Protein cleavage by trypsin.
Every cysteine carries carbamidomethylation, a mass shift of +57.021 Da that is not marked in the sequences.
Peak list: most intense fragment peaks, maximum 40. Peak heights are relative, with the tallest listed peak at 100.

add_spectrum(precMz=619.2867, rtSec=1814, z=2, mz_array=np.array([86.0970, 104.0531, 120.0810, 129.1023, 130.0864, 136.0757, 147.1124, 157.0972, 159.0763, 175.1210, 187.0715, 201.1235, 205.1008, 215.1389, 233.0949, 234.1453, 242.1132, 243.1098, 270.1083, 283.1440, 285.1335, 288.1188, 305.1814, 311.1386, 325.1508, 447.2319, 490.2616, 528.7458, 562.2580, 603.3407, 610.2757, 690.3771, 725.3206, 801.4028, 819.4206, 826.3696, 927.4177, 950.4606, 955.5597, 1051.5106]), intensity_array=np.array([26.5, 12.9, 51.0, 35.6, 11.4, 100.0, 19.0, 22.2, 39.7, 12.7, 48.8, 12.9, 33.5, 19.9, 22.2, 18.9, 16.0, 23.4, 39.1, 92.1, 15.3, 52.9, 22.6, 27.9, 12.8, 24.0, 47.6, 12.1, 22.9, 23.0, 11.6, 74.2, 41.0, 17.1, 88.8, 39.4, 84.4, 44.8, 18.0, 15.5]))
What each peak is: 819.4206 -> y8, 690.3771 -> y7, 288.1188 -> b3, 187.0715 -> b2, 490.2616 -> y5, 950.4606 -> y9, 159.0763 -> a2, 270.1083 -> b3-H2O, 129.1023 -> y1-H2O, 205.1008 -> internal TM-CO, 86.0970 -> imm. L/I, 603.3407 -> y6, 305.1814 -> y3, 233.0949 -> internal TM, 147.1124 -> y1, 234.1453 -> y2, 801.4028 -> y8-H2O, 1051.5106 -> y10, 104.0531 -> imm. M, 201.1235 -> internal SL, 130.0864 -> y1-NH3
Interpretation: DATMESLGQASK (90%)
Molecular formula: C49H84N14O21S
Monoisotopic mass: 1236.5656 Da
Error: -5.5 ppm
Intensity explained: 52%
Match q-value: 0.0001
Likely interfering peptide: YFTTYDTNGR/2 at m/z 619.28, with 311.1386 -> b2, 447.2319 -> y4, 562.2580 -> y5, 725.3206 -> y6, 826.3696 -> y7, 927.4177 -> y8